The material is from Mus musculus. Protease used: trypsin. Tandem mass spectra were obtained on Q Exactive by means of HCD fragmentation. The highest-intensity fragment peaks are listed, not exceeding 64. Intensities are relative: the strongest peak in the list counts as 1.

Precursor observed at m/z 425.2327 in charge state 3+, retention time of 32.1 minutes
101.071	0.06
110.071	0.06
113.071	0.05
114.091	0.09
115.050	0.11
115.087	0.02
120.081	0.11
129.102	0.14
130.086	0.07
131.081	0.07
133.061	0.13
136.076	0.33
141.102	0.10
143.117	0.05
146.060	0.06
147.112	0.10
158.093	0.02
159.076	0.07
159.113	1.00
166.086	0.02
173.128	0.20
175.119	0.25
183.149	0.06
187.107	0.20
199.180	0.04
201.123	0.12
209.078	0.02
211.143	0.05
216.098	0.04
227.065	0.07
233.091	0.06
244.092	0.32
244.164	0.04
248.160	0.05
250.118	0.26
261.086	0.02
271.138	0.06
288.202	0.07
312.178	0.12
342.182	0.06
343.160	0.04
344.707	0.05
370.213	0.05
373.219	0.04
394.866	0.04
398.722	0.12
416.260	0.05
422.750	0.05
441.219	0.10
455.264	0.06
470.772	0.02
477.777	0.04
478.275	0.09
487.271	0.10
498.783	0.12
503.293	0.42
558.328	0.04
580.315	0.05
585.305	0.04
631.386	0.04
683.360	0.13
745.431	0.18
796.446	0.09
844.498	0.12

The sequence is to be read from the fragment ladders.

The precursor is at m/z 425.2327, its charge is 3+, and its neutral mass is 1272.676 Da.

Stepping through the y ions from the C-terminus, beginning from water plus a proton (19.018):
y1 175.119: +156.101 = R
y2 288.202: +113.083 = L/I
y3 416.260: +128.058 = Q
y4 503.293: +87.033 = S
y? 745.431: +242.138 = a gap consistent with E + L/I, or K + N
y? 844.498: +99.067 = V
From the end of the y ladder to the whole peptide (MH+): 429.19 = an open gap

Putting the steps together: [429.19]V[242.138]SQLR. This is not a full sequence. Leu and Ile weigh the same, so both are written L.

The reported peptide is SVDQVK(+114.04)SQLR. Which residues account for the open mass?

Gap 429.19 -> SVDQ (429.186)
Gap 242.138 -> K(+114.04) (242.138)
Peptide mass: 1272.679 Da (calculated).

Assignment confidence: 99%
Interpreted peaks: 175.119 y1 | 288.202 y2 | 416.260 y3 | 503.293 y4 | 745.431 y5 | 373.219 y5^2 | 844.498 y6 | 422.750 y6^2 | 187.107 b2 | 158.093 y1-NH3 | 477.777 y7-H2O^2 | 159.113 a2 | 343.160 internal VDQ | 101.071 immonium Q